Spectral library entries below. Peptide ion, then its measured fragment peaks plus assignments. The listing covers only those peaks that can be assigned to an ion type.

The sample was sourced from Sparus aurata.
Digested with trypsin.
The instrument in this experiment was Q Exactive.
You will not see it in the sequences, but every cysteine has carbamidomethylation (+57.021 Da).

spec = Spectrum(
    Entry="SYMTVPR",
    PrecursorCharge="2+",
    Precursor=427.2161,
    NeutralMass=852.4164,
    ions=[
    (70.066, 273, "P immonium"),
    (72.081, 571, "V immonium"),
    (136.076, 368, "Y immonium"),
    (223.107, 999, "a2+"),
    (255.145, 204, "y2-NH3+"),
    (272.171, 262, "y2+"),
    (472.288, 355, "y4+"),
    (603.327, 281, "y5+")
]
)
How sure: very strong